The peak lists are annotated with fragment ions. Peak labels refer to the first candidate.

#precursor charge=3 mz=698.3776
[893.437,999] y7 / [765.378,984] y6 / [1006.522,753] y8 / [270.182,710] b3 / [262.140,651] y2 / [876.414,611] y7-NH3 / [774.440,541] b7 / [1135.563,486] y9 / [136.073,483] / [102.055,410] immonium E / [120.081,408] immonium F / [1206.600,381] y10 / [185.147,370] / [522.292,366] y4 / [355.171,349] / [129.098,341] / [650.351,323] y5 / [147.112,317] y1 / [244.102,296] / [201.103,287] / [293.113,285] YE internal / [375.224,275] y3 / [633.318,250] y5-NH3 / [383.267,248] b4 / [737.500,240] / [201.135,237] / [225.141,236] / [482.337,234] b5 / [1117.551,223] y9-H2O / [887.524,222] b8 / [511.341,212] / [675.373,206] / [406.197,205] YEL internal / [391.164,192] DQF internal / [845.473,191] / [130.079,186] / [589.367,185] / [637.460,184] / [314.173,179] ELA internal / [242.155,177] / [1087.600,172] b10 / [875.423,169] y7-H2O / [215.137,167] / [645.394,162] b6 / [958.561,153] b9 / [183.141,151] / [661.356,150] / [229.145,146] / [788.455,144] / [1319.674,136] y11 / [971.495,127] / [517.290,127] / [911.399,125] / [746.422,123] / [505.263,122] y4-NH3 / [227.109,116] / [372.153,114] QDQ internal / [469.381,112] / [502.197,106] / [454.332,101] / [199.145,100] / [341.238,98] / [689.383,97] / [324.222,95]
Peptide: LGVLVYELAELQDQFIDK
How sure: 99%
PTMs: none; Calculated mass: 2092.1092 Da; Explained intensity: 64%; Bonds covered: 15 of 17; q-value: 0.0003

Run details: Enzymatic digestion was performed using trypsin.